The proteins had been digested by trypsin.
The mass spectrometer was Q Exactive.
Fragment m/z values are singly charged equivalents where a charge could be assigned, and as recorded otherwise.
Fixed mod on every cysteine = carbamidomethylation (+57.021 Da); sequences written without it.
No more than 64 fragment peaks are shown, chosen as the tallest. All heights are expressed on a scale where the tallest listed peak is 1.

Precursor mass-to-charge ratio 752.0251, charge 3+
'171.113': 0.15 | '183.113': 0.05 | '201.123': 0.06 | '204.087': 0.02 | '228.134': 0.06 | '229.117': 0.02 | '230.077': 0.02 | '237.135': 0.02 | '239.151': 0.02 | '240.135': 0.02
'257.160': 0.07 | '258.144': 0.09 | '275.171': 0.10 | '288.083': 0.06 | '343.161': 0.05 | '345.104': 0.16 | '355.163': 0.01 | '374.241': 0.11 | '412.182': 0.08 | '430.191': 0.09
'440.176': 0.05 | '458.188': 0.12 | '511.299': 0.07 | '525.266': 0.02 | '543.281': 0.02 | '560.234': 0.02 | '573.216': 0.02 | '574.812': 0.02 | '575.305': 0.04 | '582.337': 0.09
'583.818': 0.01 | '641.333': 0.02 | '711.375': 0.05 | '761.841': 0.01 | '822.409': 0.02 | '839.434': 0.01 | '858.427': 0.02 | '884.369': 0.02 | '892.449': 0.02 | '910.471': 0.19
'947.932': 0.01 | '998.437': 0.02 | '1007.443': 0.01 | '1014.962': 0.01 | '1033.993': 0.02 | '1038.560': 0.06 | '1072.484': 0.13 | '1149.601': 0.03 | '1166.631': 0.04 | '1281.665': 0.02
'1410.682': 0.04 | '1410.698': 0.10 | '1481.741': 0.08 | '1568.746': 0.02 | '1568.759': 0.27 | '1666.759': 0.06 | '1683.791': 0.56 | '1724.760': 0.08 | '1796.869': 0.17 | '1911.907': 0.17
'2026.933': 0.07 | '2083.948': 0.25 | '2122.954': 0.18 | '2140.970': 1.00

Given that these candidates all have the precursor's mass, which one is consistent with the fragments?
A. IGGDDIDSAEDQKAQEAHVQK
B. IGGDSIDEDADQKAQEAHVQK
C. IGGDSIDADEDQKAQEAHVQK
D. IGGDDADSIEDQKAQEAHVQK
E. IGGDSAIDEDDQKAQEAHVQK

Candidate A. Compare the matched b and y ions: 25 for A, 21 for B, 22 for C, 22 for D and 20 for E.

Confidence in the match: 0.99
Assigned peaks:
- 2140.970: y20
- 1683.791: y15
- 1568.759: y14
- 2083.948: y19
- 910.471: y8
- 2122.954: y20-H2O
- 1911.907: y17
- 1796.869: y16
- 345.104: int. GGDD
- 171.113: b2
- 458.188: b5
- 374.241: y3
- 275.171: y2
- 1410.698: y12
- 258.144: y2-NH3
- 430.191: a5
- 582.337: y5
- 1481.741: y13
- 511.299: y4
- 257.160: y2-H2O
- 2026.933: y18
- 201.123: int. DI-CO
- 228.134: b3
- 1038.560: y9
- 288.083: int. GDD
- 1666.759: y15-NH3
- 440.176: b5-H2O
- 711.375: y6
- 343.161: b4
- 575.305: y10-NH3^2+
- 1166.631: y10
- 1149.601: y10-NH3
- 230.077: int. GGD
- 1281.665: y11
- 822.409: y7-NH3
- 574.812: y10-H2O^2+
- 641.333: y11^2+
- 237.135: int. HV
- 229.117: int. DI
- 839.434: y7
- 583.818: y10^2+
- 947.932: y17-NH3^2+